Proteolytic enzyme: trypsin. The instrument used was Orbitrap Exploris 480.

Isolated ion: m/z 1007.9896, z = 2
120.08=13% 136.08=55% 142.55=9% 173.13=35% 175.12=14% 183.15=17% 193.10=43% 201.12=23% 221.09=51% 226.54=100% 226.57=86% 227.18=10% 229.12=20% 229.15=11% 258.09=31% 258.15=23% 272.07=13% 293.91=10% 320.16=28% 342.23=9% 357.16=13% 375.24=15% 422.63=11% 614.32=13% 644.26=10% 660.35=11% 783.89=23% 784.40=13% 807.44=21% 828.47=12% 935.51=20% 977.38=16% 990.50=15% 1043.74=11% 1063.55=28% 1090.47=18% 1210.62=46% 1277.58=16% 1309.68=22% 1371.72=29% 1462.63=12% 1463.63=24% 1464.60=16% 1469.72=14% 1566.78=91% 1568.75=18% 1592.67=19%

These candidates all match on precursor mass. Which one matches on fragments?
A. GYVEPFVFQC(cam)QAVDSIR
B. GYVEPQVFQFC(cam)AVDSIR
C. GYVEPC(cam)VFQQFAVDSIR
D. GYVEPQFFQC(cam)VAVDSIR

GYVEPC(cam)VFQQFAVDSIR, candidate C. Match counts for b and y ions: 7 for A, 7 for B, 12 for C and 7 for D.

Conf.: confident
Annotation:
175.12 → y(1) +R
375.24 → y(3) +SI
807.44 → y(7)
935.51 → y(8) +Q
1063.55 → y(9) +Q
1210.62 → y(10) +F
1309.68 → y(11) +V
1469.72 → y(12) +C(cam)
1566.78 → y(13) +P
783.89 → y(13)++
221.09 → b(2) +GY
320.16 → b(3) +V
193.10 → a(2)
173.13 → int(SI-CO)
201.12 → int(SI)
229.12 → int(VE)
258.09 → int(PC(cam))
120.08 → F immonium
136.08 → Y immonium